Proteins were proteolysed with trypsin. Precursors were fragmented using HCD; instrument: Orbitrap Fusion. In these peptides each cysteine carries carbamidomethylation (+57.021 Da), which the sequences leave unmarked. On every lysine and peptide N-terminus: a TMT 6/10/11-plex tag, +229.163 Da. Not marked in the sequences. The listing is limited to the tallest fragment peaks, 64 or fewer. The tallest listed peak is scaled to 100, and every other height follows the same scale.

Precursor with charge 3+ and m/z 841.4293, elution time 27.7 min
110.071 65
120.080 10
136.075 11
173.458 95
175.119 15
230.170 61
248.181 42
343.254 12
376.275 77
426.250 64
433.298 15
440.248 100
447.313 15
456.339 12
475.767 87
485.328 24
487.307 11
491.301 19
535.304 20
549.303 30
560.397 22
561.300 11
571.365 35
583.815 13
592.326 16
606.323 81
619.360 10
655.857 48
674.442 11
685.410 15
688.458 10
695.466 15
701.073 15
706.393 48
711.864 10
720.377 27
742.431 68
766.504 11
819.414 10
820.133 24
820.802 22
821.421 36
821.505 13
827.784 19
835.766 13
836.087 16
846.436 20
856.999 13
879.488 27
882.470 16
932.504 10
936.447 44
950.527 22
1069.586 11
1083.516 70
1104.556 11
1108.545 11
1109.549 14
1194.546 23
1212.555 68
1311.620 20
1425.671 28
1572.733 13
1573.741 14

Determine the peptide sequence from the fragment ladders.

Converting the precursor at m/z 841.4293 (3+) to neutral mass gives 2521.266 Da.

y ladder from the C-terminus, baseline water + proton = 19.018:
y1 376.275: +357.257 = K(+229.16)
y2 491.301: +115.026 = D
y3 619.360: +128.059 = Q
y4 706.393: +87.033 = S
y5 821.421: +115.028 = D
y6 936.447: +115.026 = D
y7 1083.516: +147.069 = F
y8 1212.555: +129.039 = E
y9 1311.620: +99.065 = V
y10 1425.671: +114.051 = N
y11 1572.733: +147.062 = F
From the final y ion to the whole peptide (MH+): 949.54 = an open gap

The b ions, taken from the N-terminus, build up from a proton (1.007):
b1 343.254: +342.247 = L/I with the terminal +229.16
b2 456.339: +113.085 = L/I
b3 571.365: +115.026 = a mass that would fit D
b4 685.410: +114.045 = N
b5 742.431: +57.021 = G
b6 879.488: +137.057 = H
b7 950.527: +71.039 = A

Putting the steps together: LL[115.026 Da]NGHAFNVEFDDSQDK. This is not a full sequence. Leu and Ile weigh the same, so both are written L.

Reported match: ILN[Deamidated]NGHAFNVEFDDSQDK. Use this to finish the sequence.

115.026 = N[Deamidated] (calculated 115.027)
Whole peptide: calculated 2521.249 Da, measured 2521.266.

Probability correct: 95%
Alternative assignments: ILNN[Deamidated]GHAFNVEFDDSQDK (5%)
Peak labels (first sequence):
- 110.071: Imm-H
- 120.080: Imm-F
- 230.170: cleaved tag
- 343.254: b1
- 376.275: y1
- 440.248: b6^2
- 456.339: b2
- 475.767: b7^2
- 491.301: y2
- 549.303: b8^2
- 571.365: b3
- 606.323: b9^2
- 619.360: y3
- 655.857: b10^2
- 685.410: b4
- 706.393: y4
- 711.864: b11-NH3^2
- 720.377: b11^2
- 742.431: b5
- 821.421: y5
- 879.488: b6
- 936.447: y6
- 950.527: b7
- 1083.516: y7
- 1194.546: y8-H2O
- 1212.555: y8
- 1311.620: y9
- 1425.671: y10
- 1572.733: y11
- 1573.741: y11 13C